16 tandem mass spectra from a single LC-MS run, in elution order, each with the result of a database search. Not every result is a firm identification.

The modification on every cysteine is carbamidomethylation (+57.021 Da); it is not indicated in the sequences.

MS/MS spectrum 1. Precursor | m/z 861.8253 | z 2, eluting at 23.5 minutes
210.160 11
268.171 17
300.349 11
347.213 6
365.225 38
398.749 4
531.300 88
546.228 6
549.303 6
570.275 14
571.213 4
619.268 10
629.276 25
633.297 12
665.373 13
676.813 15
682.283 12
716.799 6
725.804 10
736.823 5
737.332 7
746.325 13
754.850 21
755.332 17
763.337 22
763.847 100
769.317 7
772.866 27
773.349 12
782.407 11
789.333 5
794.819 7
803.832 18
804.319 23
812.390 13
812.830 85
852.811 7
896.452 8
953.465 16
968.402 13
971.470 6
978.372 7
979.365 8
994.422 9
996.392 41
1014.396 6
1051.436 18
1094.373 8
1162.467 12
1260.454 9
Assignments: 268.171 y2, 365.225 y3, 629.276 y5, 994.422 y9, 1051.436 y10, 619.268 y11(2+), 1094.373 b11, 347.213 y3-H2O, 531.300 y5-H3PO4, 782.407 y8-H3PO4, 896.452 y9-H3PO4, 953.465 y10-H3PO4, 570.275 y11-H3PO4(2+), 682.283 y13-H3PO4(2+), 725.804 y14-H3PO4(2+), 769.317 y15-H3PO4(2+), 996.392 b11-H3PO4, 1260.454 b13-H3PO4, 812.830 precursor-H3PO4(2+), 852.811 precursor-H2O(2+)
Best match: SSSGS[+79.9663]WGNGGHPS[+79.9663]PSR[+6.0201]
Confidence: 80%
Competing matches: SSS[+79.9663]GSWGNGGHPS[+79.9663]PSR[+6.0201] [15%]
The doubt is over which residue is modified.

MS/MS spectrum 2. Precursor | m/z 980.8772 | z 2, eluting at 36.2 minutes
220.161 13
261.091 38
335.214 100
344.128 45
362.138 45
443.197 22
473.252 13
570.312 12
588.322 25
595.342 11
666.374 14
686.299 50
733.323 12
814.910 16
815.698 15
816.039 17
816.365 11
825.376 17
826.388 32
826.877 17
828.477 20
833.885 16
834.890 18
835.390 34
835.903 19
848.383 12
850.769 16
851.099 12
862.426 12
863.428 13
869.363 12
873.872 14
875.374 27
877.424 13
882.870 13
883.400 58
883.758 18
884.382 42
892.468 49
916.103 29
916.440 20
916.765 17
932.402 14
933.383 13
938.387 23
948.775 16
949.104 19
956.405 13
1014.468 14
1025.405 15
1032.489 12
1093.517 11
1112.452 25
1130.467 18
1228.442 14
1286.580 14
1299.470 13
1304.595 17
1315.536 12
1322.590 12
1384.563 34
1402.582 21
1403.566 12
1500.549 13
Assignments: 335.214 y3, 686.299 y6, 1228.442 y11, 1299.470 y12, 1500.549 y14, 261.091 b2, 362.138 b3, 733.323 b7, 588.322 y6-H3PO4, 869.363 y8-H3PO4, 1130.467 y11-H3PO4, 1315.536 y13-H3PO4, 1402.582 y14-H3PO4, 344.128 b3-H2O, 443.197 b4-H2O
Best match: METVSNASSSS[+79.9663]NPSS[+79.9663]PGR[+6.0201]
Confidence: 70%
Competing matches: METVSNASSS[+79.9663]SNPSS[+79.9663]PGR[+6.0201] [20%]
The doubt is over which residue is modified.

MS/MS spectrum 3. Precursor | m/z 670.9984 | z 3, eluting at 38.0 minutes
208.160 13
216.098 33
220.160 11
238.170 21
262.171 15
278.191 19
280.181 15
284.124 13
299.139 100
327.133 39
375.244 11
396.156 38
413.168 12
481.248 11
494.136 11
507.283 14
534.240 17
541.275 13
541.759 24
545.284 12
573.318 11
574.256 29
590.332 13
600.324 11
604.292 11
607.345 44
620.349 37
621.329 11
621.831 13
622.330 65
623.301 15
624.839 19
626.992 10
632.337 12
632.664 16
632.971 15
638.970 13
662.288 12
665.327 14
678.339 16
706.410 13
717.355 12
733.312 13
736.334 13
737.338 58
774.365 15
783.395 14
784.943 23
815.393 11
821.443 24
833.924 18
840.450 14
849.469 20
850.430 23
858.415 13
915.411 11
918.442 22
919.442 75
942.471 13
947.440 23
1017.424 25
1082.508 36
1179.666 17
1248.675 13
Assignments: 280.181 y2, 607.345 y5, 706.410 y6, 821.443 y7, 1179.666 y10, 590.332 y10(2+), 783.395 y13(2+), 833.924 y14(2+), 216.098 b2, 665.327 b6, 262.171 y2-H2O, 1248.675 y11-H3PO4, 624.839 y11-H3PO4(2+), 784.943 y14-H3PO4(2+), 849.469 y15-H3PO4(2+), 327.133 b3-H2O, 573.318 internal PEK[+4.0251]DV
Best match: NTETSK[+4.0251]S[+79.9663]PEK[+4.0251]DVPMVEK[+4.0251]
Confidence: 98%
Chemical formula: C80H124[2H]12N21O34PS

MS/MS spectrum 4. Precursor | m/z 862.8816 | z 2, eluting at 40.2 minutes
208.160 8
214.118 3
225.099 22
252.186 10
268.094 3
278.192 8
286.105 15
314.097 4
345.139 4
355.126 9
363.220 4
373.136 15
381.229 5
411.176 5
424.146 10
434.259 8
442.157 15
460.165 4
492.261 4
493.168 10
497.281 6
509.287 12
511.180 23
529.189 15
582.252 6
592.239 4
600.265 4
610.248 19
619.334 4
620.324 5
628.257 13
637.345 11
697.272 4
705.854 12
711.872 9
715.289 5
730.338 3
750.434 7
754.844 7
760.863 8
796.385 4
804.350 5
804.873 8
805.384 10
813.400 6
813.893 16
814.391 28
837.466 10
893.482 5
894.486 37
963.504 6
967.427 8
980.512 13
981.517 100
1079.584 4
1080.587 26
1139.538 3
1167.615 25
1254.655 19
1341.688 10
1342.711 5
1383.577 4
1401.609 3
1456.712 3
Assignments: 252.186 y2, 381.229 y3, 509.287 y4, 637.345 y5, 750.434 y6, 837.466 y7, 894.486 y8, 981.517 y9, 1080.587 y10, 1167.615 y11, 1254.655 y12, 1341.688 y13, 1456.712 y14, 363.220 y3-H2O, 492.261 y4-NH3, 619.334 y5-H2O, 620.324 y5-NH3, 963.504 y9-H2O, 286.105 b3-H3PO4, 373.136 b4-H3PO4, 460.165 b5-H3PO4, 813.893 precursor-H3PO4(2+), 814.391 precursor-H3PO4(2+) 13C
Best match: S[+79.9663]TDSSSVSGSLQQETK[+4.0251]
Confidence: 55%
Competing matches: ST[+79.9663]DSSSVSGSLQQETK[+4.0251] [40%]
The doubt is over which residue is modified.

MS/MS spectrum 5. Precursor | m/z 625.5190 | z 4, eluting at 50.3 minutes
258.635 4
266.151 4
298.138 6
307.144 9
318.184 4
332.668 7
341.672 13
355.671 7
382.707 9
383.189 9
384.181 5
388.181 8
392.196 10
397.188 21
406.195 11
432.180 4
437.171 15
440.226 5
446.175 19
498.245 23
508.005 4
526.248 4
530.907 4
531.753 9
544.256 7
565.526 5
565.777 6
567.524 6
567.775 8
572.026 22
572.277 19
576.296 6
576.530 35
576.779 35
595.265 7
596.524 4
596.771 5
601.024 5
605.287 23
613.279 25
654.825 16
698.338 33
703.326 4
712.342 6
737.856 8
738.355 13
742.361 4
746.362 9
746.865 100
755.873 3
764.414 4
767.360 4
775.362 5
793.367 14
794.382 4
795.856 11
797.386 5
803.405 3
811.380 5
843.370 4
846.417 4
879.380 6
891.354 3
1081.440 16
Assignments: 318.184 y4(2+), 764.414 y5, 382.707 y5(2+), 440.226 y6(2+), 795.856 y12(2+), 530.907 y12(3+), 544.256 b4, 531.753 y8-H3PO4(2+), 605.287 y9-H3PO4(2+), 654.825 y10-H3PO4(2+), 698.338 y11-H3PO4(2+), 746.865 y12-H3PO4(2+), 797.386 y13-H3PO4(2+), 526.248 b4-H2O, 613.279 b5-H3PO4, 307.144 b5-H3PO4(2+), 355.671 b6-H3PO4(2+), 811.380 b7-H3PO4, 891.354 b7-H2O, 406.195 b7-H3PO4(2+), 446.175 b7-H2O(2+), 498.245 b9-H3PO4(2+), 601.024 precursor-H3PO4(4+)
Best match: ER[+6.0201]DHS[+79.9663]PTPSVFNS[+79.9663]DEER[+6.0201]YR[+6.0201]
Confidence: 90%
Chemical formula: C79[13C]18H147N31O42P2

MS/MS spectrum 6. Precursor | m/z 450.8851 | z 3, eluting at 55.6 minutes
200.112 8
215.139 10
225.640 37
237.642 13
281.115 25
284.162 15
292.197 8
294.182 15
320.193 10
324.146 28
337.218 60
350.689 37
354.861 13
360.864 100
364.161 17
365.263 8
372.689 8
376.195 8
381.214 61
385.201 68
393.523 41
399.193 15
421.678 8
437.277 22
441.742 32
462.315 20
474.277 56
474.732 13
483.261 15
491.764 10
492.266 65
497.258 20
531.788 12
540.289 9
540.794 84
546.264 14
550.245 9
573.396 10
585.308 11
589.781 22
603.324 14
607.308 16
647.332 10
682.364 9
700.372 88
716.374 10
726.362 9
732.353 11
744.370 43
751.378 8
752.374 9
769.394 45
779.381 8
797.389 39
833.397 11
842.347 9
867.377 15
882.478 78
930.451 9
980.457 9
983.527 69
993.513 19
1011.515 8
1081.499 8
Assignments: 337.218 y2, 474.277 y3, 237.642 y3(2+), 603.324 y4, 700.372 y5, 350.689 y5(2+), 867.377 y6, 980.457 y7, 1081.499 y8, 589.781 y9(2+), 393.523 y9(3+), 320.193 y2-NH3, 585.308 y4-H2O, 682.364 y5-H2O, 769.394 y6-H3PO4, 385.201 y6-H3PO4(2+), 882.478 y7-H3PO4, 441.742 y7-H3PO4(2+), 983.527 y8-H3PO4, 492.266 y8-H3PO4(2+), 540.794 y9-H3PO4(2+), 215.139 internal TL, 324.146 internal HW, 364.161 internal PEH, 550.245 internal PEHW
Best match: TAPTLS[+79.9663]PEHWK[+4.0251]
Confidence: 99%
Chemical formula: C58H84[2H]4N15O20P

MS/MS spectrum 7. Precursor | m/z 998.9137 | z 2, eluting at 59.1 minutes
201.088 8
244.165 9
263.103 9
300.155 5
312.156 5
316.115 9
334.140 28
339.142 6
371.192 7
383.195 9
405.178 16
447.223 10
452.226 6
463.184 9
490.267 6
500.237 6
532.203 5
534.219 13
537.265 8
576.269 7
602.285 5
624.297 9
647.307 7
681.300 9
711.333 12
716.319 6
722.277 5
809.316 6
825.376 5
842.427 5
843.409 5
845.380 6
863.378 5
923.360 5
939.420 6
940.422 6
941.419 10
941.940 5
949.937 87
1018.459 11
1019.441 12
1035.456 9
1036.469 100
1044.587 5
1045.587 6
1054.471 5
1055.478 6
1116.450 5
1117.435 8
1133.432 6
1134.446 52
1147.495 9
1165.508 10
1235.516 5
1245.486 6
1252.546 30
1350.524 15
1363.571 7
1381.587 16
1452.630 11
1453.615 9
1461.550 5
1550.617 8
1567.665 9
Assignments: 722.277 y6, 809.316 y7, 923.360 y8, 1134.446 y10, 1350.524 y12, 1550.617 y14, 447.223 b4, 647.307 b6, 863.378 b8, 537.265 y5-H3PO4, 624.297 y6-H3PO4, 711.333 y7-H3PO4, 825.376 y8-H3PO4, 939.420 y9-H3PO4, 1036.469 y10-H3PO4, 1116.450 y10-H2O, 1117.435 y10-NH3, 1165.508 y11-H3PO4, 1245.486 y11-H2O, 1252.546 y12-H3PO4, 1381.587 y13-H3PO4, 1461.550 y13-H2O, 1452.630 y14-H3PO4, 1567.665 y15-H3PO4, 716.319 b7-H2O, 845.380 b8-H2O, 949.937 precursor-H3PO4(2+), 201.088 internal AE, 263.103 internal FD, 316.115 internal DAE, 334.140 internal AFD, 405.178 internal AFDA, 463.184 internal FDAE, 940.422 y9-H3PO4 13C
Best match: IAFDAESEPNNSSGS[+79.9663]MEK[+4.0251]
Confidence: 90%
Competing matches: IAFDAESEPNNSS[+79.9663]GSMEK[+4.0251] [10%]
The doubt is over which residue is modified.
Chemical formula: C78H118[2H]4N21O36PS

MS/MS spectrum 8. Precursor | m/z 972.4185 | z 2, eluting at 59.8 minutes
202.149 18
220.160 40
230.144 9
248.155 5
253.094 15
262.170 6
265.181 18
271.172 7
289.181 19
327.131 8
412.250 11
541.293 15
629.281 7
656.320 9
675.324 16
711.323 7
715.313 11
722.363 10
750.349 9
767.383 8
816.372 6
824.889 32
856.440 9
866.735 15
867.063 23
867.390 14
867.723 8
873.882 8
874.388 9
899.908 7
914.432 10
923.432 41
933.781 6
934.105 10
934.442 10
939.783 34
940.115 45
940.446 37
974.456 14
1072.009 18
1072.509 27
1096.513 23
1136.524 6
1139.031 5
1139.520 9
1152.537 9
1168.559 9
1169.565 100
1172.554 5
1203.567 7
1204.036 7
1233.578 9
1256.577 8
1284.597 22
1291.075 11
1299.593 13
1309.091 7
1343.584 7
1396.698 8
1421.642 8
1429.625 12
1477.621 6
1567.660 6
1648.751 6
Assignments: 1096.513 y9, 1233.578 y10, 1477.621 y12, 262.170 y2-NH3, 750.349 b7-H3PO4, 1567.660 b14-H3PO4, 923.432 precursor-H3PO4(2+)
Best match: S[+79.9663]SLVDEHPEDAEFEQK[+4.0251]
Confidence: 60%

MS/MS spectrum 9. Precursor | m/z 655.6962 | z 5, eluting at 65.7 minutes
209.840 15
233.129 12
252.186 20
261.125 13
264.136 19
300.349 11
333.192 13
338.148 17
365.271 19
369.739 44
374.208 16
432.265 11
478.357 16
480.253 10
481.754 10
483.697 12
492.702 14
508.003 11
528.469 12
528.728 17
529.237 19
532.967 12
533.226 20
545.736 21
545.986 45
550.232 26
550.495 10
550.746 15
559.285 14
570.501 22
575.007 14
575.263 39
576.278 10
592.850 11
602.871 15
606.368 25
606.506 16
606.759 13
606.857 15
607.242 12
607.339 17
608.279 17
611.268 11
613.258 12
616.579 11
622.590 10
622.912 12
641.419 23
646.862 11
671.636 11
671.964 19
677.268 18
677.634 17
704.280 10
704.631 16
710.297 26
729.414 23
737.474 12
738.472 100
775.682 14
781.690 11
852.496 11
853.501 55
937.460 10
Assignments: 252.186 y2, 365.271 y3, 478.357 y4, 641.419 y5, 738.472 y6, 369.739 y6(2+), 853.501 y7, 338.148 b3, 374.208 internal PYL
Best match: EAHHSNTHS[+79.9663]PEVSHPHPPS[+79.9663]PVDPYLLTK[+4.0251]
Confidence: 45%
Competing matches: EAHHS[+79.9663]NTHSPEVSHPHPPS[+79.9663]PVDPYLLTK[+4.0251] [10%]; EAHHSNTHS[+79.9663]PEVS[+79.9663]HPHPPSPVDPYLLTK[+4.0251] [10%]; EAHHS[+79.9663]NTHS[+79.9663]PEVSHPHPPSPVDPYLLTK[+4.0251] [10%]
The doubt is over which residue is modified.

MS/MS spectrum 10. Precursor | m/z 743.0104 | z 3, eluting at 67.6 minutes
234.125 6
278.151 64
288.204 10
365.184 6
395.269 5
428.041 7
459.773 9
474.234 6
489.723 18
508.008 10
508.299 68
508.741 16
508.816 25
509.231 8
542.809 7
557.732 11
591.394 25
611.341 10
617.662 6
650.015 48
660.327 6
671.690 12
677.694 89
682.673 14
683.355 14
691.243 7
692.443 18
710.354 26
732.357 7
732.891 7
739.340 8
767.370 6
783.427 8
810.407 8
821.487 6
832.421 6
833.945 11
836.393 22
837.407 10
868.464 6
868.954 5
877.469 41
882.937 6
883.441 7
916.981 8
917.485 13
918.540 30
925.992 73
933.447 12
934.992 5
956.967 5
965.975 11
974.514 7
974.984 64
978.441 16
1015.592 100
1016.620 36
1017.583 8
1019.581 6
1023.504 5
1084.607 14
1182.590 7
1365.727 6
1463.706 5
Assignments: 395.269 y3, 591.394 y5, 692.443 y6, 821.487 y7, 918.540 y8, 459.773 y8(2+), 1015.592 y9, 508.299 y9(2+), 1182.590 y10, 660.327 y11(2+), 1463.706 y13, 732.357 y13(2+), 832.421 y15(2+), 882.937 y16(2+), 974.984 y18(2+), 1023.504 y19(2+), 682.673 y19(3+), 1084.607 y10-H3PO4, 542.809 y10-H3PO4(2+), 611.341 y11-H3PO4(2+), 1365.727 y13-H3PO4, 783.427 y15-H3PO4(2+), 833.945 y16-H3PO4(2+), 877.469 y17-H3PO4(2+), 925.992 y18-H3PO4(2+), 965.975 y18-H2O(2+), 974.514 y19-H3PO4(2+), 278.151 b3-H3PO4, 365.184 b4-H3PO4, 810.407 b9-H3PO4, 474.234 b10-H3PO4(2+), 557.732 b11-H3PO4(2+), 710.354 precursor-H3PO4(3+), 883.441 y16(2+) 13C
Best match: T[+79.9663]PPSTTVGSHS[+79.9663]PPETPVLTR[+6.0201]
Confidence: 99%
Chemical formula: C83[13C]6H147N25O37P2

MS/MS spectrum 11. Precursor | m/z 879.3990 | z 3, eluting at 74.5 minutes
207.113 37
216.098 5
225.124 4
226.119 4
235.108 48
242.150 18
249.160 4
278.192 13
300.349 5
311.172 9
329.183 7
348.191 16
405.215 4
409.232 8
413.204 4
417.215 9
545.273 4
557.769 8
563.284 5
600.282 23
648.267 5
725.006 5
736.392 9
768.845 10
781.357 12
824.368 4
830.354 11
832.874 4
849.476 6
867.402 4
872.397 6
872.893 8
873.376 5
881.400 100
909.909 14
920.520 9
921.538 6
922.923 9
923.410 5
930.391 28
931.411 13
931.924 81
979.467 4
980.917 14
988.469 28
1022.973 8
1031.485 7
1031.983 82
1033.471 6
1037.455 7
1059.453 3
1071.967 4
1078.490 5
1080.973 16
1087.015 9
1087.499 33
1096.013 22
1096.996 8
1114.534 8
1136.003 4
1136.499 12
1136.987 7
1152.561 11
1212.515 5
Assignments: 278.192 y2, 409.232 y3, 867.402 y6, 1212.515 y9, 930.391 y15(2+), 980.917 y16(2+), 1037.455 y17(2+), 1080.973 y18(2+), 235.108 b2, 348.191 b3, 563.284 b5, 1114.534 y9-H3PO4, 557.769 y9-H3PO4(2+), 768.845 y13-H3PO4(2+), 832.874 y14-H3PO4(2+), 881.400 y15-H3PO4(2+), 931.924 y16-H3PO4(2+), 988.469 y17-H3PO4(2+), 1031.983 y18-H3PO4(2+), 1071.967 y18-H2O(2+), 1096.013 y19-H3PO4(2+), 1136.003 y19-H2O(2+), 1152.561 y20-H3PO4(2+), 545.273 b5-H2O, 207.113 a2, 216.098 internal QS, 226.119 internal PQ, 242.150 internal LQ, 311.172 internal LQS-H2O, 329.183 internal LQS, 405.215 internal YLQ, 648.267 internal PQGYSD, 1136.499 y19-H2O(2+) 13C
Best match: AYLQSITPQGYSDSEER[+6.0201]ES[+79.9663]MPR[+6.0201]
Confidence: 75%
Competing matches: AYLQSITPQGYSDS[+79.9663]EER[+6.0201]ESMPR[+6.0201] [20%]
The doubt is over which residue is modified.

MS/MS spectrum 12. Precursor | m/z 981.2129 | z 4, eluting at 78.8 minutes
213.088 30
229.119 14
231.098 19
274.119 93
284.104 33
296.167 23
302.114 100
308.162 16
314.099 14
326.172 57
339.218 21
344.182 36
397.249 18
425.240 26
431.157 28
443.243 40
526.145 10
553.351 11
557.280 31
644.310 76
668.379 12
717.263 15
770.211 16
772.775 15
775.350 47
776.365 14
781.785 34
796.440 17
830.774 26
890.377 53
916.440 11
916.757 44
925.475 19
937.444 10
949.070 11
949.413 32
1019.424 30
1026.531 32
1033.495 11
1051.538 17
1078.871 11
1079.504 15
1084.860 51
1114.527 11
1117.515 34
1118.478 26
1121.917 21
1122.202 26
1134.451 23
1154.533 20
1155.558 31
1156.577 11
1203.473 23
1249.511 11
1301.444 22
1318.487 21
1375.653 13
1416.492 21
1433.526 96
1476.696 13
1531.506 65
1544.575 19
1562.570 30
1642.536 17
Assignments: 339.218 y3, 553.351 y5, 668.379 y6, 796.440 y7, 925.475 y8, 1026.531 y9, 1155.558 y10, 1375.653 y12, 1476.696 y13, 1051.538 y19(2+), 1117.515 y30(3+), 231.098 b2, 344.182 b3, 443.243 b4, 213.088 b2-H2O, 326.172 b3-H2O, 425.240 b4-H2O
Best match: ETLVEPGS[+79.9663]FSQQNGEHPK[+4.0251]PALDTGYETEQDTITSK[+4.0251]
Confidence: 45%
Competing matches: ETLVEPGSFS[+79.9663]QQNGEHPK[+4.0251]PALDTGYETEQDTITSK[+4.0251] [45%]
The doubt is over which residue is modified.

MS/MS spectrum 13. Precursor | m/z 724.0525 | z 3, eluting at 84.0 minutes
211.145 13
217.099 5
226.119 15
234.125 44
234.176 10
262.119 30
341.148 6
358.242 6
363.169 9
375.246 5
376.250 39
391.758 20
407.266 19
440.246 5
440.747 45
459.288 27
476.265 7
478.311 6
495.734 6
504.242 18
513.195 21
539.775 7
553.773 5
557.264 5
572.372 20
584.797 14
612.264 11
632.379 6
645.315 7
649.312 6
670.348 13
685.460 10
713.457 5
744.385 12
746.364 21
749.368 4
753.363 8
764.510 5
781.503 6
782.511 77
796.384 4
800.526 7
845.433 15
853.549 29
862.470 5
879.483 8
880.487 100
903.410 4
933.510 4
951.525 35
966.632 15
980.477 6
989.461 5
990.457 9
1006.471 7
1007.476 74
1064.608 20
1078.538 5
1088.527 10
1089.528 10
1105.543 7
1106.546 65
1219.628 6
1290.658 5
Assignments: 376.250 y3, 557.264 y4, 670.348 y5, 880.487 y7, 440.747 y7(2+), 951.525 y8, 476.265 y8(2+), 1064.608 y9, 262.119 b2, 363.169 b3, 1007.476 b9, 504.242 b9(2+), 1106.546 b10, 553.773 b10(2+), 1219.628 b11, 1290.658 b12, 358.242 y3-H2O, 459.288 y4-H3PO4, 572.372 y5-H3PO4, 685.460 y6-H3PO4, 782.511 y7-H3PO4, 862.470 y7-H2O, 391.758 y7-H3PO4(2+), 853.549 y8-H3PO4, 933.510 y8-H2O, 966.632 y9-H3PO4, 989.461 b9-H2O, 990.457 b9-NH3, 1088.527 b10-H2O, 1089.528 b10-NH3, 234.125 a2, 211.145 internal PL, 226.119 internal PQ, 234.176 internal TK[+4.0251], 341.148 internal PQD, 513.195 internal PQDGD, 612.264 internal PQDGDV
Best match: NFTK[+4.0251]PQDGDVIAPLIT[+79.9663]PQK[+4.0251]
Confidence: 99%
Chemical formula: C94H145[2H]8N24O32P

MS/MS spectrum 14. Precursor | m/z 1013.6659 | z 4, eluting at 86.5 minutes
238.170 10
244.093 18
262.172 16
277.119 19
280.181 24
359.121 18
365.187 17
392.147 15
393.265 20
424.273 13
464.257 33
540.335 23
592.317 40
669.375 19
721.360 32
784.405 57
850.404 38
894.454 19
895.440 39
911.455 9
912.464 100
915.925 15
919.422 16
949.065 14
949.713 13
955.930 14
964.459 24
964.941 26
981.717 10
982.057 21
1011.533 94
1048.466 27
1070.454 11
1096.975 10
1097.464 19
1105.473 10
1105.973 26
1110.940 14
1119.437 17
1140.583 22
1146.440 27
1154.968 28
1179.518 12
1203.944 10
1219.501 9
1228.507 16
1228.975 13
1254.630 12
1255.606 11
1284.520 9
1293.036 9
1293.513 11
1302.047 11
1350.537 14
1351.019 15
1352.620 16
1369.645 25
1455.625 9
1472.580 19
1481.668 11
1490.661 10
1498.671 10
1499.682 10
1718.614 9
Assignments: 280.181 y2, 393.265 y3, 540.335 y4, 669.375 y5, 784.405 y6, 912.464 y7, 1011.533 y8, 1140.583 y9, 1254.630 y10, 1369.645 y11, 365.187 b3, 464.257 b4, 592.317 b5, 721.360 b6, 850.404 b7, 1146.440 b9, 1203.944 b21(2+), 262.172 y2-H2O, 894.454 y7-H2O, 895.440 y7-NH3, 1352.620 y11-NH3, 1481.668 y12-NH3, 919.422 b8-H3PO4, 1048.466 b9-H3PO4, 1718.614 b15-H3PO4, 1119.437 b20-H3PO4(2+), 1154.968 b21-H3PO4(2+), 1228.507 b22-H3PO4(2+), 1350.537 b24-H3PO4(2+), 244.093 internal NE, 277.119 internal FE, 359.121 internal EDN, 392.147 internal FED
Best match: R[+6.0201]SDVQEES[+79.9663]EGS[+79.9663]DTDDNK[+4.0251]DSAAFEDNEVQDEFLEK[+4.0251]
Confidence: 55%
Competing matches: R[+6.0201]SDVQEES[+79.9663]EGSDT[+79.9663]DDNK[+4.0251]DSAAFEDNEVQDEFLEK[+4.0251] [30%]; R[+6.0201]SDVQEES[+79.9663]EGSDTDDNK[+4.0251]DS[+79.9663]AAFEDNEVQDEFLEK[+4.0251] [10%]
The doubt is over which residue is modified.

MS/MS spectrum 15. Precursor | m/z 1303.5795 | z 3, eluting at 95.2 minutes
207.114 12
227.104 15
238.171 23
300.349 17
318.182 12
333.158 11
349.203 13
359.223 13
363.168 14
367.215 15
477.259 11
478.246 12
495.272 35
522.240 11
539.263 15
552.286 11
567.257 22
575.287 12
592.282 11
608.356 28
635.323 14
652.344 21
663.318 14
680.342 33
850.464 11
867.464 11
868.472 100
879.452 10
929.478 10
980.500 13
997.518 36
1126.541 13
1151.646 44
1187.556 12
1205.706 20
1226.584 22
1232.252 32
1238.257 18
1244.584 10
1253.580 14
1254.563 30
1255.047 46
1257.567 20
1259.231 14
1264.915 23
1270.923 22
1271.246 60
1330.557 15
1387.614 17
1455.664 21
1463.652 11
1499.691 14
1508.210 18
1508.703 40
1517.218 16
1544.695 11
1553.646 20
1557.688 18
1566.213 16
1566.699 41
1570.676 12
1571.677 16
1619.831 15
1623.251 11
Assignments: 238.171 y2, 367.215 y3, 495.272 y4, 608.356 y5, 868.472 y7, 997.518 y8, 1553.646 y12, 363.168 b3, 567.257 b5, 680.342 b6, 1151.646 b10, 1619.831 b14, 929.478 b16(2+), 349.203 y3-H2O, 477.259 y4-H2O, 478.246 y4-NH3, 850.464 y7-H2O, 1455.664 y12-H3PO4, 1330.557 y22-H3PO4(2+), 1566.213 y26-H3PO4(2+), 663.318 b6-NH3, 207.114 a2, 539.263 a5, 652.344 a6, 1270.923 precursor-H3PO4(3+), 227.104 internal PE, 318.182 internal GFL, 333.158 internal QGF, 359.223 internal PEK[+4.0251]
Best match: YAQGFLPEK[+4.0251]LPQQDHTT[+79.9663]TTDS[+79.9663]EMEEPYLQESK[+4.0251]
Confidence: 35%
Competing matches: YAQGFLPEK[+4.0251]LPQQDHTTT[+79.9663]TDS[+79.9663]EMEEPYLQESK[+4.0251] [30%]; YAQGFLPEK[+4.0251]LPQQDHTTTT[+79.9663]DS[+79.9663]EMEEPYLQESK[+4.0251] [20%]
The doubt is over which residue is modified.

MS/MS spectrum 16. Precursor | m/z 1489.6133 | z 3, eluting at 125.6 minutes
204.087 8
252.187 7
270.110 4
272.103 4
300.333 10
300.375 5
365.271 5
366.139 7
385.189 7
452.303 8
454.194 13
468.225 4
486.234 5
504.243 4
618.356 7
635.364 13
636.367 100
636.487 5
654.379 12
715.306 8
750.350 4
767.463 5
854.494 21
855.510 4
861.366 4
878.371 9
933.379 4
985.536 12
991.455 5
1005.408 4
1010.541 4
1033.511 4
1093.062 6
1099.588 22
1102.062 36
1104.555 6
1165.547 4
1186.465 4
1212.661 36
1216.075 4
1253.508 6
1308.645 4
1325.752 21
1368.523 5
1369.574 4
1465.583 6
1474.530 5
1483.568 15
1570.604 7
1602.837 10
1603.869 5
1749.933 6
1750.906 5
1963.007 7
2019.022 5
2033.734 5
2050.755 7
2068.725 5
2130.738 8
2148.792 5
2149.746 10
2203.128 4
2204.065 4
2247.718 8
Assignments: 252.187 y2, 365.271 y3, 452.303 y4, 654.379 y5, 767.463 y6, 854.494 y7, 985.536 y8, 1099.588 y9, 1212.661 y10, 1325.752 y11, 1602.837 y13, 1749.933 y14, 2019.022 y17, 2203.128 y19, 1102.062 y19(2+), 1253.508 b11, 1368.523 b12, 1483.568 b13, 1570.604 b14, 636.367 y5-H2O, 1093.062 y19-H2O(2+), 2247.718 b20-NH3, 270.110 internal GPD, 454.194 internal PSGPD, 504.243 internal W[+15.9949]SLT, 750.350 internal PDFNYI
Best match: AAEEDETQNQHDDSS[+79.9663]S[+79.9663]DSGTPSGPDFNYILNMSLW[+15.9949]SLTK[+4.0251]
Confidence: 90%
Chemical formula: C180H266[2H]4N48O79P2S

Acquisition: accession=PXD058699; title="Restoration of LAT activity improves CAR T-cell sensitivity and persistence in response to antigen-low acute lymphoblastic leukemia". This sample is of Homo sapiens origin. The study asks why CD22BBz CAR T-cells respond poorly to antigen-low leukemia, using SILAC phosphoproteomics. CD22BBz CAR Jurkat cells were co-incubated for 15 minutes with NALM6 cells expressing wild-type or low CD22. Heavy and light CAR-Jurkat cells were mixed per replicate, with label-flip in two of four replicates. Sample details: strain: Jurkat (CD22BBz CAR clone) co-incubated with NALM6; material: cells; time: 15 min co-incubation; extract: phosphopeptides (TiO2 and Fe-NTA enrichment); fraction: high pH fraction 6. The digestion used trypsin. The measurements used Q Exactive HF-X as the mass spectrometer and HCD for fragmentation.